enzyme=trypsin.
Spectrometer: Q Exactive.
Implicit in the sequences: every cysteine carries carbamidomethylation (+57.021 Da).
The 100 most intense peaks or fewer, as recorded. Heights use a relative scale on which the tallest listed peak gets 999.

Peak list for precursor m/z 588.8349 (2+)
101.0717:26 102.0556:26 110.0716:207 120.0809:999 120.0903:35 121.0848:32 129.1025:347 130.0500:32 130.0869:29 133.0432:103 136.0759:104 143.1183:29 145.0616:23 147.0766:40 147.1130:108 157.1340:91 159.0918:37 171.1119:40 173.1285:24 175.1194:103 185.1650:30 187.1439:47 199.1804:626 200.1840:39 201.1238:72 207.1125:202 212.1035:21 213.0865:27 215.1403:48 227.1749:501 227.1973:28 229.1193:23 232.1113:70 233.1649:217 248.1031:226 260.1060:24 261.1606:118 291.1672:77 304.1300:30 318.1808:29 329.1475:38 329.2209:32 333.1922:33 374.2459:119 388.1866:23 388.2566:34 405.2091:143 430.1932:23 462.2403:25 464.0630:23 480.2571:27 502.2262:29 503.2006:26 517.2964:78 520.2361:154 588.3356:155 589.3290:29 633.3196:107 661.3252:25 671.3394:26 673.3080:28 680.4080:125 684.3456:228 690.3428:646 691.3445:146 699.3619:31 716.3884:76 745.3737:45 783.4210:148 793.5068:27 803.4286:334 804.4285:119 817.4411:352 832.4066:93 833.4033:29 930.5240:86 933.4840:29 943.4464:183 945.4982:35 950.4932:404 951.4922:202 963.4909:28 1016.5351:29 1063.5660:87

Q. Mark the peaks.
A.
147.11  y1
291.17  y3
405.21  y4
520.24  y5
633.32  y6
690.34  y7
803.43  y8
950.49  y9
227.17  b2
374.25  b3
129.10  y1-H2O
130.09  y1-NH3
388.19  y4-NH3
502.23  y5-H2O
673.31  y7-NH3
199.18  a2
143.12  int(LG-CO)
145.06  int(SG)
171.11  int(LG)
201.12  int(LD-CO)
229.12  int(LD)
233.16  int(LF-CO)
261.16  int(LF)
318.18  int(FLG)
430.19  int(LDNS)
120.08  imm(F)
121.08  imm(F) M+1
200.18  a2 M+1
691.34  y7 M+1
804.43  y8 M+1
951.49  y9 M+1

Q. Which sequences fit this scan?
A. ILFLGLDNSGK
Confidence in the match: high, 99%

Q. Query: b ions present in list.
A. b2 and b3.

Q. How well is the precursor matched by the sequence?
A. m/z (calc) = 588.8348; error = +0.2 ppm.

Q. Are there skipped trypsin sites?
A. Count: 0.